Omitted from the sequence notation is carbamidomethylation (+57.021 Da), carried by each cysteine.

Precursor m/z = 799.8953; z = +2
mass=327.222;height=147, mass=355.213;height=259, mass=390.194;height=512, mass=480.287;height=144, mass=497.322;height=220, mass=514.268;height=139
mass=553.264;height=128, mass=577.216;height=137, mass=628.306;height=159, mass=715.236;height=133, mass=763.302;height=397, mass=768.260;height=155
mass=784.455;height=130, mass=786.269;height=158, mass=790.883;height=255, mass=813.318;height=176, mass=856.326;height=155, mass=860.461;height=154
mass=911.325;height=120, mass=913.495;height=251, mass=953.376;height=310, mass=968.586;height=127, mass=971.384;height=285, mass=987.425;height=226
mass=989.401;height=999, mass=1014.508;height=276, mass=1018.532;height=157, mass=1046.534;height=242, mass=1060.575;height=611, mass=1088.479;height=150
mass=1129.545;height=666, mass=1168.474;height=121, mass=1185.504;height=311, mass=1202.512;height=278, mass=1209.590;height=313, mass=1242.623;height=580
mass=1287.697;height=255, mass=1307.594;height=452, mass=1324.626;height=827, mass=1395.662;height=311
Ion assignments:
- y5, 553.264
- y8, 989.401
- y9, 1088.479
- y10, 1202.512
- b8, 860.461
- b9, 1046.534
- b10, 1209.590
- b11, 1324.626
- b12, 1395.662
- y8-H2O, 971.384
- y10-NH3, 1185.504
- b11-NH3, 1307.594
- a9, 1018.532
- p-H2O++, 790.883
- int PE(+23.96)WYD, 715.236
- int PE(+23.96)WYDA, 786.269
Peptide call: IGIINVPEWYDAGK plus an aluminium ion in place of three protons (+23.958 Da), site not determined
Confidence in the match: 90%
Precursor neutral mass: 1597.776 Da

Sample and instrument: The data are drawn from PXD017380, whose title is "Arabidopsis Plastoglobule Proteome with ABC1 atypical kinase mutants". Species sampled: Arabidopsis thaliana. The study asks how loss of ABC1 atypical kinases changes the protein composition of chloroplast plastoglobules and thylakoids in Arabidopsis. Wild type and null mutants abc1k1, abc1k3 and abc1k6 were grown on soil, and plastoglobule and thylakoid proteins were separated on two gels (biological replicates). Each lane was cut into gel slices and analysed by label-free LC-MS/MS. Experimental condition: strain: Col-0; time: 2.5 weeks growth; medium: soil, 16 hour photoperiod. Digestion was done with trypsin. Instrument used: Q Exactive.